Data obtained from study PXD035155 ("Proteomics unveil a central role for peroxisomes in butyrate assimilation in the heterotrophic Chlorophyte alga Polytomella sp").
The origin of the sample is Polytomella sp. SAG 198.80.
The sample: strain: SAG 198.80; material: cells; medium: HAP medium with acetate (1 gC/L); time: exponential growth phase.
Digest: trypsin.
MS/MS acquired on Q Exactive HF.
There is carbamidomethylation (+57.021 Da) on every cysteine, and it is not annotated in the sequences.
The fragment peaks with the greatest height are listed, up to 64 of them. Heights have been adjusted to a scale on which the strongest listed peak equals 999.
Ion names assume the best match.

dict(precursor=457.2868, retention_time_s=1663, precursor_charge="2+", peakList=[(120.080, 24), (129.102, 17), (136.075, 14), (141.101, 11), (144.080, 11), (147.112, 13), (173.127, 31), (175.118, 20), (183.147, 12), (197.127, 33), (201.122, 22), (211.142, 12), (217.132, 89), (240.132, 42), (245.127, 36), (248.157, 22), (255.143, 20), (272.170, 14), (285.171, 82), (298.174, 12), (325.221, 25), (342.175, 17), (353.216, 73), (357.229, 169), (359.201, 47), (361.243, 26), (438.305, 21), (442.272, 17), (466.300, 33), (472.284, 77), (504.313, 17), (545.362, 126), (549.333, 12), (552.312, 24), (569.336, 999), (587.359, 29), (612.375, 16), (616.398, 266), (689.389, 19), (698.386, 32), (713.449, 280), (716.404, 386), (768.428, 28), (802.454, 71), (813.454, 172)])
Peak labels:
y_1 147.112
y_2 248.157
y_3 361.243
y_5 545.362
y_6 616.398
y_7 713.449
y_7^2+ 357.229
b_2 201.122
b_3 298.174
y_1-18 129.102
a_2 173.127
int(PAA) 240.132
int(PAAL) 353.216
int(PAALL) 466.300
Candidate peptides:
#1 LSPAALLTK: high
Molecular formula: C42H76N10O12
Share of listed intensity explained: 32%
Backbone bonds with an ion: 6 of 8
Measured neutral mass: 912.559 Da
Order not fixed by the main ion series: L1-S2, A5-L6